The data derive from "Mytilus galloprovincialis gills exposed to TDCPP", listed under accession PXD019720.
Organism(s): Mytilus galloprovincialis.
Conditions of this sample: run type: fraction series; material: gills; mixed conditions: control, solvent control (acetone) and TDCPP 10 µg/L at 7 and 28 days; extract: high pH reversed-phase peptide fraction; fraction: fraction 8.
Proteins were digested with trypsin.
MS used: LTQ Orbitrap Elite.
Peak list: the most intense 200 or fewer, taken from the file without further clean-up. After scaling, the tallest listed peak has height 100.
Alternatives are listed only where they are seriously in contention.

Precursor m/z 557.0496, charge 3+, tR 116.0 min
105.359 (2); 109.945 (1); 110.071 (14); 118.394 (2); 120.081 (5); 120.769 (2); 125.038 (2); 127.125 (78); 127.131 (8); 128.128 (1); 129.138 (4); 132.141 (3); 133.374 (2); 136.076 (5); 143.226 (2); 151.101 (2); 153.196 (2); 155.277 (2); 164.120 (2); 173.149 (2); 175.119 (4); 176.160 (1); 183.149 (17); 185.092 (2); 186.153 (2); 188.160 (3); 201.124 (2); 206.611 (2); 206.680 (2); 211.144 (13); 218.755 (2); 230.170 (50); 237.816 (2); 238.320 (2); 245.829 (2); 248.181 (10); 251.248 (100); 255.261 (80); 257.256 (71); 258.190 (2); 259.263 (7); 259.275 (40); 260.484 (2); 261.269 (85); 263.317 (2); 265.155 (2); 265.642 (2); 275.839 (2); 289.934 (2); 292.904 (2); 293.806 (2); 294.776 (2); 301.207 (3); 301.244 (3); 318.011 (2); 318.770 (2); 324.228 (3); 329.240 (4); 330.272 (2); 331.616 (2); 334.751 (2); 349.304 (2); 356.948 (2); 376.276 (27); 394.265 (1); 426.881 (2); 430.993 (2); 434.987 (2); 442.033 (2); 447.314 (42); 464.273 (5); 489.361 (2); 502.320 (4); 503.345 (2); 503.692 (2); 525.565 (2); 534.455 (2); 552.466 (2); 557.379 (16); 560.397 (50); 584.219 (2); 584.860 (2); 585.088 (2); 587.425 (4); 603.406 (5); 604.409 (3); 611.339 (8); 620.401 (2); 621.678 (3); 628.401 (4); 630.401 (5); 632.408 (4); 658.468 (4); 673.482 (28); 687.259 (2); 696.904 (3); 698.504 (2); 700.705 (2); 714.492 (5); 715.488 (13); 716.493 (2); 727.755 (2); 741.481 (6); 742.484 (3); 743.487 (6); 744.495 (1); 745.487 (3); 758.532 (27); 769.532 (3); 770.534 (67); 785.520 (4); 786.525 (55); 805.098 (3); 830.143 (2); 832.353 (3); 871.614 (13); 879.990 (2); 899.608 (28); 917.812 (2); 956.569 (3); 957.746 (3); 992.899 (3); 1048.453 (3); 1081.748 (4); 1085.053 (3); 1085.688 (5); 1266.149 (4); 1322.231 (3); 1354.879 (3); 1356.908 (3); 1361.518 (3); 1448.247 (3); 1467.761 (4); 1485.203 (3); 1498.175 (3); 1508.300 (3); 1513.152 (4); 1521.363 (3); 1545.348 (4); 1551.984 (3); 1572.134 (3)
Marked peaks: y_1 +K[+229.1629] 376.276, y_2 +A 447.314, y_3 +L 560.397, y_4 +L 673.482, y_5 +P 770.534, b_1 +[+229.1629]-K[+229.1629] 587.425, b_2 +A 658.468, b_3 +G 715.488, b_4 +A 786.525, b_5 +I 899.608, b_8-NH3++ 603.406, a_4 758.532, a_5 871.614, internal IPL 324.228, intact tag 230.170, reporter 127.125, reporter 127.131, reporter 128.128, reporter 129.138, b_3 isotope 716.493
Match: [+229.1629]-K[+229.1629]AGAIPLLAK[+229.1629]
Assignment confidence: 99%
Other possibilities: nothing close
Mods: a TMT 6/10/11-plex tag on the N-terminus, a TMT 6/10/11-plex tag on K1 and a TMT 6/10/11-plex tag on K10 | Molecular formula: C70[13C]12H144N15[15N]3O17 | Precursor error: -0.0 ppm | Share of listed intensity explained: 40% | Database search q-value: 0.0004 | Neutral mass: 1668.127 Da